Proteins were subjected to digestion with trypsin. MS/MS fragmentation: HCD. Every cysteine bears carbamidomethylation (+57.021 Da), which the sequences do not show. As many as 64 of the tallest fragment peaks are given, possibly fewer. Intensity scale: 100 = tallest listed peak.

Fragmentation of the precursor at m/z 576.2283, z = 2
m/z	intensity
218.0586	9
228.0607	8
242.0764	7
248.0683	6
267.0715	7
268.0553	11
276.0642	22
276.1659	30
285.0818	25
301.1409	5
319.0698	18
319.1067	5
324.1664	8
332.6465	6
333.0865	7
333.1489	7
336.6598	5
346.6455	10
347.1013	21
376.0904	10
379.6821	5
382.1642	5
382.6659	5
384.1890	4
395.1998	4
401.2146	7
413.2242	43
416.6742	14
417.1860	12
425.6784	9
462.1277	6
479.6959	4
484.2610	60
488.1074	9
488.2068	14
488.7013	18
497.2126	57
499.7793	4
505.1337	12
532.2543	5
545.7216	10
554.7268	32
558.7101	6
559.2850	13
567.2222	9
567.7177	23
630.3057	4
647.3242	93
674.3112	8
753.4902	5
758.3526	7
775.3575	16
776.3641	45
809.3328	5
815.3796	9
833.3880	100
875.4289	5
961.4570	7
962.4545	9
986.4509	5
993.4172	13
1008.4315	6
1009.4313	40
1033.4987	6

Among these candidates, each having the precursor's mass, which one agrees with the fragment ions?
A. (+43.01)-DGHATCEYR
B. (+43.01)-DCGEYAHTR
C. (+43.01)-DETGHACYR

The answer is B. A count of matched b and y ions gives 2 for A, 12 for B and 3 for C.

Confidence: near certain, 99%
Peak annotations: 833.3880 [y7+], 647.3242 [y5+], 484.2610 [y4+], 497.2126 [y8++], 776.3641 [y6+], 413.2242 [y3+], 276.1659 [y2+], 567.7177 [precursor-NH3++], 347.1013 [CGE internal], 488.7013 [y8-NH3++], 319.0698 [b2+], 488.2068 [y8-H2O++], 993.4172 [y8+], 505.1337 [b4+], 376.0904 [b3+], 567.2222 [precursor-H2O++], 218.0586 [CG internal], 815.3796 [y7-H2O+], 324.1664 [y5++], 758.3526 [y6-H2O+], 379.6821 [y6-H2O++]